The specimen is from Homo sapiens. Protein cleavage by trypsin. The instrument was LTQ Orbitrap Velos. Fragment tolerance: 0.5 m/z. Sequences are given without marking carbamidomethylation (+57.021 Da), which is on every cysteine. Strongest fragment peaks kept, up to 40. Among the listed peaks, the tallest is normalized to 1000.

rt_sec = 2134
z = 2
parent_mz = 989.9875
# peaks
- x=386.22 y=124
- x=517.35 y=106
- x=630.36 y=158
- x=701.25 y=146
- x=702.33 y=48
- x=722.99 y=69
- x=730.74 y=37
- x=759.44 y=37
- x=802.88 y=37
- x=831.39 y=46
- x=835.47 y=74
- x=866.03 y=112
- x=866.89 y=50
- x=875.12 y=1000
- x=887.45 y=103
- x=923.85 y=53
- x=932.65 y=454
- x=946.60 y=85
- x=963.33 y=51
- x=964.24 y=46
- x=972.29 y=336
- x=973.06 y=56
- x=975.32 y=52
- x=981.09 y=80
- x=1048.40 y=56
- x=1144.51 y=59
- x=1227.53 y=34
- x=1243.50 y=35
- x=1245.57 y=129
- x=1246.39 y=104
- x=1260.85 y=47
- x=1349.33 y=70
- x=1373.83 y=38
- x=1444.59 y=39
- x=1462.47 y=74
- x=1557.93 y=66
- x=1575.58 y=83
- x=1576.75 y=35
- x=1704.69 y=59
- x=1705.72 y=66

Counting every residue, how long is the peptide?
It has 19 residues.

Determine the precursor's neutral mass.
Mass (neutral) 1977.960 Da, computed as (m/z − 1.00728) × 2.

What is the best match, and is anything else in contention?
1. DDSGSGSKTEQSVALLEQK: 99%

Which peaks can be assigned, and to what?
y3-H2O	386.22
y4	517.35
y5	630.36
y6	701.25
y6 isotope	702.33
y13++	730.74
y14++	759.44
y15++	802.88
y16++	831.39
b9	835.47
y17-H2O++	866.03
y17++	875.12
y8	887.45
y18++	932.65
p-H2O++	981.09
y10	1144.51
y11-H2O	1227.53
y11	1245.57
y11 isotope	1246.39
b14	1349.33
y12	1373.83
b15-H2O	1444.59
b15	1462.47
b16	1575.58
b16 isotope	1576.75
b17	1704.69
b17 isotope	1705.72